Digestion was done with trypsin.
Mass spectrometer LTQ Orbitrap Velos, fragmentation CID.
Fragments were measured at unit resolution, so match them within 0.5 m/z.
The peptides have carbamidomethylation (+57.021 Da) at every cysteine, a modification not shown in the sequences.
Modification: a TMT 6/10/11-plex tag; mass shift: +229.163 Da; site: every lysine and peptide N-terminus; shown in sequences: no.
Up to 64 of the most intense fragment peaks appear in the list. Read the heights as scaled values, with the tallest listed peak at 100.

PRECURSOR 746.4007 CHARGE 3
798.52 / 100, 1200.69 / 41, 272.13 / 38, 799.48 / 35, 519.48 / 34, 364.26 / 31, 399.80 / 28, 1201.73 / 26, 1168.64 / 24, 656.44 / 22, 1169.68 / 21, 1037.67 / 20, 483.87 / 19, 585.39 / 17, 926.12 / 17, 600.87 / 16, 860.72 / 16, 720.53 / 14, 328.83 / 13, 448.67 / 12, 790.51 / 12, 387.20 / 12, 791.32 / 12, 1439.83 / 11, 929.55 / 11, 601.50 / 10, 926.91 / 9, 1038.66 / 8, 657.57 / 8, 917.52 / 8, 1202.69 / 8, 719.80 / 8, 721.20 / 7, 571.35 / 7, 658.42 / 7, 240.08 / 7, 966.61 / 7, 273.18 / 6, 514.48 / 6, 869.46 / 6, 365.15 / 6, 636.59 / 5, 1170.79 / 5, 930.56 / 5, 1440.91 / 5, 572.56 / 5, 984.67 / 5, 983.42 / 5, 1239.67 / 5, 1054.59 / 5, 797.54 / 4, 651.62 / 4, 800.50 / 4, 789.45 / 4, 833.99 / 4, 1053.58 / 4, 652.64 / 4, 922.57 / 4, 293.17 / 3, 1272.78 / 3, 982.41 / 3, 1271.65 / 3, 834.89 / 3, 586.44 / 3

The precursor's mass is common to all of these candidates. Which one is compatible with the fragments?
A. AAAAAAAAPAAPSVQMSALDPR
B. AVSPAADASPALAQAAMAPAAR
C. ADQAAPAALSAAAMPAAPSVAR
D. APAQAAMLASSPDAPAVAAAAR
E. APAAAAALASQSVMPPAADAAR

AAAAAAAAPAAPSVQMSALDPR, candidate A.

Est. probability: 99%
Peak identities:
y2 272.13
b6²⁺ 328.83
b7²⁺ 364.26
y3 387.20
b8²⁺ 399.80
b10²⁺ 483.87
b4 514.48
b11²⁺ 519.48
y5 571.35
b5 585.39
b5 13C 586.44
y11²⁺ 600.87
y12²⁺ 636.59
b6 656.44
b6 13C 657.57
y14²⁺ 720.53
y7 789.45
b16²⁺ 790.51
b8 798.52
b8 13C 799.48
b17²⁺ 833.99
b18-H2O²⁺ 860.72
b18²⁺ 869.46
y8 917.52
b19²⁺ 926.12
b10 966.61
b11 1037.67
b11 13C 1038.66
y11 1200.69
y11 13C 1201.73
y12 1271.65
y14 1439.83
y14 13C 1440.91